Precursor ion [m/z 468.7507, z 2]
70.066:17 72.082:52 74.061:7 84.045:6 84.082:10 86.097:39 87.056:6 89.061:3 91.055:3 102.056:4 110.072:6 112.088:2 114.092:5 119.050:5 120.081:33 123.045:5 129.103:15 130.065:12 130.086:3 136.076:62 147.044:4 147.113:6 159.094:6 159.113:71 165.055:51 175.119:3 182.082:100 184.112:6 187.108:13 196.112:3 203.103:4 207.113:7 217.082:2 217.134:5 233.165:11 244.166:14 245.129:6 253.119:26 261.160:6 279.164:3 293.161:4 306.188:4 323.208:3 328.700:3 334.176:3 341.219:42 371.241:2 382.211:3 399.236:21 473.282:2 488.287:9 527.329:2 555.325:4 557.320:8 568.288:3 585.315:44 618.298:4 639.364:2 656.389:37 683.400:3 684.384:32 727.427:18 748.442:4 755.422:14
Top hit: RLEWVAY
Confidence: probable
Alternatives: n/a
Formula: C45H65N11O11; Precursor error: +0.4 ppm
Annotated peaks: immonium V (72.082), immonium E-H2O (84.045), immonium L/I (86.097), immonium E (102.056), immonium R-NH3 (112.088), immonium Y (136.076), immonium W (159.094), y1+ (182.082), y2+ (253.119), b4++ (293.161), y3-H2O+ (334.176), a3+ (371.241), b3-NH3+ (382.211), b3+ (399.236), a4+ (557.320), b4-NH3+ (568.288), b4+ (585.315), a5+ (656.389), b5+ (684.384), a6+ (727.427), b6+ (755.422)

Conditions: Cleaved with trypsin. Recorded with HCD fragmentation (instrument: Q Exactive HF).